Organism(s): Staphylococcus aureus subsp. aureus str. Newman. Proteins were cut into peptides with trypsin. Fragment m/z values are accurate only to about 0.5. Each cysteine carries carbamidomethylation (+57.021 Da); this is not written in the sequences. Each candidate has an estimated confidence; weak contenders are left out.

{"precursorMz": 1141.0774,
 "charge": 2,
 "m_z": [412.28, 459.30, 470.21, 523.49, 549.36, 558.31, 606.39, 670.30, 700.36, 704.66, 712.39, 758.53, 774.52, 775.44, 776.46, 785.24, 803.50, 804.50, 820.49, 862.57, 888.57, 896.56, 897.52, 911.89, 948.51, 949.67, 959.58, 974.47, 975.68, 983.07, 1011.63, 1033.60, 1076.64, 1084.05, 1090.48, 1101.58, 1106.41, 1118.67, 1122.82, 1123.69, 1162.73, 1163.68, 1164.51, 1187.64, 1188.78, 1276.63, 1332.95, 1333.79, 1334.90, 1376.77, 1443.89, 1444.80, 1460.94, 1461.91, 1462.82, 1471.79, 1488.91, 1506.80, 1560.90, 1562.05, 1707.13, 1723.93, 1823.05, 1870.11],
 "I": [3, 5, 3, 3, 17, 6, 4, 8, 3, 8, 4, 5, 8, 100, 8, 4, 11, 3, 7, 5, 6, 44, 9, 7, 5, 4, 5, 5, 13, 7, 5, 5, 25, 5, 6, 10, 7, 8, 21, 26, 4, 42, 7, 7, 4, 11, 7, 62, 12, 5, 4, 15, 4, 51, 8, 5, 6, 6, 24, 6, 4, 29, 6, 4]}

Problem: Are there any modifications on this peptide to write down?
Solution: Yes, the following: a heavy SILAC label on R20.

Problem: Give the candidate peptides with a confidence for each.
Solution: NTNEVYVQGLSTSLPEHVQR(+10.01) (99%)

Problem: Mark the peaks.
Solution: 412.28 is y3; 549.36 is y4; 775.44 is y6; 888.57 is y7; 975.68 is y8; 1076.64 is y9; 1163.68 is y10; 1276.63 is y11; 1333.79 is y12; 1461.91 is y13; 1560.90 is y14; 1723.93 is y15; 862.57 is y15^2; 1823.05 is y16; 1033.60 is y18^2; 1084.05 is y19^2; 459.30 is b4; 558.31 is b5; 820.49 is b7; 948.51 is b8; 1118.67 is b10; 1506.80 is b14; 758.53 is y6-17; 1443.89 is y13-18; 1444.80 is y13-17; 803.50 is b7-17; 1101.58 is b10-17; 1187.64 is b11-18; 1376.77 is b13-17; 1488.91 is b14-18; 776.46 is y6 isotope; 804.50 is b7-17 isotope; 949.67 is b8 isotope; 1164.51 is y10 isotope; 1188.78 is b11-18 isotope; 1334.90 is y12 isotope; 1462.82 is y13 isotope; 1562.05 is y14 isotope

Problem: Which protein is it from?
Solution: tRNA uridine 5-carboxymethylaminomethyl modification enzyme MnmG (mnmG, A6QKK1), residues 300 to 319.

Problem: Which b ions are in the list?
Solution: b4, b5, b7, b8, b10 and b14.

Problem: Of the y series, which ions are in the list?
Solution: y3, y4, y6, y7, y8, y9, y10, y11, y12, y13, y14, y15, y16, y18 and y19.

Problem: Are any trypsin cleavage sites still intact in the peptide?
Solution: The peptide contains none.